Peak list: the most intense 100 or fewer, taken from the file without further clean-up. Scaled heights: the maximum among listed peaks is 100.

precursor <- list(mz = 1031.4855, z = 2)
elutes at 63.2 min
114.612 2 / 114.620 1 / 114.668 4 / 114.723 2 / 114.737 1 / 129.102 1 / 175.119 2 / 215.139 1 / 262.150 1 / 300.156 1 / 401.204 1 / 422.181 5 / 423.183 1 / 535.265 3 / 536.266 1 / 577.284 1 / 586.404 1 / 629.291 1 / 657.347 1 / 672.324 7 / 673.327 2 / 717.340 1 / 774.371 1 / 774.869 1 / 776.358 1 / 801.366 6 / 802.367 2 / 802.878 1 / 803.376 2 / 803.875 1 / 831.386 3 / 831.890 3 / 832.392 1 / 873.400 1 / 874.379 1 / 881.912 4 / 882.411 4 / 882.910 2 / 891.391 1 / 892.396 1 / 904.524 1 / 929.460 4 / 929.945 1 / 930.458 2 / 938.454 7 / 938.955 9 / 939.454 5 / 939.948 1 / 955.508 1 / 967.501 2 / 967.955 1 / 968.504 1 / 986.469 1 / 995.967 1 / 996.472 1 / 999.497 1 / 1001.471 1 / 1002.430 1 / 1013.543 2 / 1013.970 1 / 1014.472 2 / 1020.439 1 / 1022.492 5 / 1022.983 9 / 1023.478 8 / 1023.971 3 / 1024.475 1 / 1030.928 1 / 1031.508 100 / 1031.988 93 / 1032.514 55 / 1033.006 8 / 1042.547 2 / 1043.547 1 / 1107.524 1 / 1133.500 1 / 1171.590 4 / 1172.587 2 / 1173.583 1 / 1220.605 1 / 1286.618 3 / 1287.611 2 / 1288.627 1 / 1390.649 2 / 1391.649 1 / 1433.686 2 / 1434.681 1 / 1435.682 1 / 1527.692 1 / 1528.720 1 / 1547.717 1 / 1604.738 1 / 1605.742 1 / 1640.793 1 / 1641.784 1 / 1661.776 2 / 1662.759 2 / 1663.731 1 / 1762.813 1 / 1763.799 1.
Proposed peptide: ADLTGGNFDELKEHIC(cam)SR
Posterior probability: 0.99
Elemental formula: C86H136N26O31S
Calculated mass: 2060.9586 Da
Precursor mass error: -1.0 ppm
Matched intensity: 34%
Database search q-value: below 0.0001
Observed mass: 2060.956 Da
Peak assignments:
ion	m/z
p-NH3++	1022.98
y16++ M+1	938.96
p-NH3++ M+1	1023.48
y16++	938.45
y5	672.32
y6	801.37
p-H2O++	1022.49
y3	422.18
y16++ M+2	939.45
y7	929.46
y15++ M+1	882.41
y15++	881.91
y9	1171.59
y14++ M+1	831.89
y14++	831.39
p-NH3++ M+2	1023.97
y4	535.27
y10	1286.62
y8	1042.55
y7 M+1	930.46
y9 M+1	1172.59
y6 M+1	802.37
y14	1661.78
y5 M+1	673.33
y6 M+2	803.38
y15++ M+2	882.91
y1	175.12
y11	1433.69
b13	1390.65
y10 M+1	1287.61
b3	300.16
y8 M+1	1043.55
y14++ M+2	832.39
b13 M+1	1391.65
y2	262.15
b9	891.39
y11 M+1	1434.68
b4	401.20
y16-NH3++	929.95
b8	776.36
b10	1020.44
b15 M+1	1641.78
y12++	774.37
y15-NH3++	873.40
b14	1527.69
b15	1640.79
y9-H2O++	577.28
y12++ M+1	774.87
y13	1604.74
y17++ M+1	996.47
y13 M+1	1605.74
y3 M+1	423.18
y12	1547.72
b7	629.29
y4 M+1	536.27
y16++ M+3	939.95
y17++	995.97
p-NH3++ M+3	1024.48
b11	1133.50
b9 M+1	892.40
y15	1762.81
y9 M+2	1173.58
int LT	215.14
y11 M+2	1435.68
y11++	717.34
b10-H2O	1002.43

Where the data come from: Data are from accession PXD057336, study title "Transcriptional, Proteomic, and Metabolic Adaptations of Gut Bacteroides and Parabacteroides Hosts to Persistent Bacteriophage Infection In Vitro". The digesting enzyme was trypsin. Acquisition: HCD on Orbitrap Exploris 480.